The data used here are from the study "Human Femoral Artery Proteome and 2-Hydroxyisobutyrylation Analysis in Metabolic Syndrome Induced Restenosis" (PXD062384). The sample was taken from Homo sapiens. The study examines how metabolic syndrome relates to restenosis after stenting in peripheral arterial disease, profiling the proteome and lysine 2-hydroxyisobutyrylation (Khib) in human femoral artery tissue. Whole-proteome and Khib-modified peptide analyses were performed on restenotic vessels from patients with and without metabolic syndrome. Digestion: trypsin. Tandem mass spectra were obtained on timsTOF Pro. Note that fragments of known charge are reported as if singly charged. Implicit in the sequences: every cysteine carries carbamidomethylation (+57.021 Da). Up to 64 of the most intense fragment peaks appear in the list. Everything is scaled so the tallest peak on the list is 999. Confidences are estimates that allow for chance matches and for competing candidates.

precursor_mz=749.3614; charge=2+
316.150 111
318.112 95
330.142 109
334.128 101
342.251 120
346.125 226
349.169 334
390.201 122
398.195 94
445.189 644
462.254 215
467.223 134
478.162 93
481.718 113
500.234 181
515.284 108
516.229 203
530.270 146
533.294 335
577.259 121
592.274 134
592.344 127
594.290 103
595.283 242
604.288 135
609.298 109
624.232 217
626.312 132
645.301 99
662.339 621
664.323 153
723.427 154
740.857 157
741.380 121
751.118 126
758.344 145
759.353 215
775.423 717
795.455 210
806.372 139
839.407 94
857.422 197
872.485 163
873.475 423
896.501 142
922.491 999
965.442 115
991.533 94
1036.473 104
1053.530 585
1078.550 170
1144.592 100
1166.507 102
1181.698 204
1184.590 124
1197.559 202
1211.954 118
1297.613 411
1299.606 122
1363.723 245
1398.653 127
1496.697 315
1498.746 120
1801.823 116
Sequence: VTDEMFLEALN(deam)SK - good, 95%
Theoretical neutral mass: 1496.7069 Da | Precursor mass error: +0.9 ppm | Cleavages seen: 10 of 12 | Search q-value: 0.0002 | Source protein: Unconventional myosin-Id (MYO1D, O94832) | Organism: Homo sapiens | Neutral mass: 1496.708 Da | Order not shown by the fragments: N11-K13
Peak annotations:
349.169: y3
462.254: y4
533.294: y5
662.339: y6
775.423: y7
922.491: y8
1053.530: y9
1297.613: y11
1398.653: y12
316.150: b3
445.189: b4
965.442: b8
1036.473: b9
515.284: y5-H2O
645.301: y6-NH3
740.857: p-NH3 2+
346.125: internal TDE
390.201: internal FLE